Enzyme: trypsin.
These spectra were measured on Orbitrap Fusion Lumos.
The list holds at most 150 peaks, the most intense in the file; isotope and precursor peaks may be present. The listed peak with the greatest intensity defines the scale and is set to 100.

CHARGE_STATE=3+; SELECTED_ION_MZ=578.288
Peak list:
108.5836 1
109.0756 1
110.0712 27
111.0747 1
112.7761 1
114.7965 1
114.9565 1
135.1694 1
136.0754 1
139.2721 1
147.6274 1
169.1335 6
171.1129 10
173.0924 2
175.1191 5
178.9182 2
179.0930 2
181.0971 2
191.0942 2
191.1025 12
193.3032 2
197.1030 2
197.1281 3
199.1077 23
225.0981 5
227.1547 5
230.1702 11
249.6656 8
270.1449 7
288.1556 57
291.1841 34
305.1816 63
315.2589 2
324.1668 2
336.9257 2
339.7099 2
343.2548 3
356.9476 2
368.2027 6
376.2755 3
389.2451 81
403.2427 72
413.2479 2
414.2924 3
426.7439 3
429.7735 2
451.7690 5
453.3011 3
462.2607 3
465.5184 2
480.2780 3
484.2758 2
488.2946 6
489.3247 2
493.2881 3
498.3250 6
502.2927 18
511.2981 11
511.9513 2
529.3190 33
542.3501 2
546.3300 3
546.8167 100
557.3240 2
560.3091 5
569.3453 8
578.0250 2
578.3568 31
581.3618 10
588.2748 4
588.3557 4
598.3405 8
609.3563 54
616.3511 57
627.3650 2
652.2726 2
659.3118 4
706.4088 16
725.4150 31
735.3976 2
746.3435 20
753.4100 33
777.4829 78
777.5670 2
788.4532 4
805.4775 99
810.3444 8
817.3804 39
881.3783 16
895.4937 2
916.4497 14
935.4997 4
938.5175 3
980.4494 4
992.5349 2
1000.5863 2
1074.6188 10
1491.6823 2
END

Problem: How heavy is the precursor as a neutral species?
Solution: Taking the proton mass 1.00728 off the m/z and then multiplying by 3 gives 1731.842 Da.

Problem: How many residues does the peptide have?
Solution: Length: 14 residues.

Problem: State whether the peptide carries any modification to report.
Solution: Yes - a TMT 6/10/11-plex tag on the N-terminus and oxidation on M12.

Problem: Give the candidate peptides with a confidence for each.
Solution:
  (+229.16)-LADSHVASASNM(+15.99)ER	high, 99%

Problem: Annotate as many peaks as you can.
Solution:
616.3511,b4
817.3804,y8-CH4SO
529.3190,b3
753.4100,b5
725.4150,a5
110.0712,imm(H)
746.3435,y7-CH4SO
881.3783,y8
916.4497,y9-CH4SO
230.1702,intact tag
598.3405,b4-H2O
810.3444,y7
368.2027,b5-H2O++
175.1191,y1
588.3557,a4
659.3118,y6-CH4SO
980.4494,y9
588.2748,y5-CH4SO
426.7439,b6++
343.2548,b1
462.2607,b7++
414.2924,b2
992.5349,b8-H2O
315.2589,a1
735.3976,b5-H2O
652.2726,y5
111.0747,imm(H) iso1

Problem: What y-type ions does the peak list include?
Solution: y1, y5, y7, y8 and y9.

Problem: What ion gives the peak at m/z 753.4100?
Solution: The ion at m/z 753.4100 is b5, corresponding to the first 5 residues (LADSH), charge 1+.

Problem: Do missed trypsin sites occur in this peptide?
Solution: It has none.

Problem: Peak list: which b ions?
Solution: b1, b2, b3, b4, b5, b6 and b7.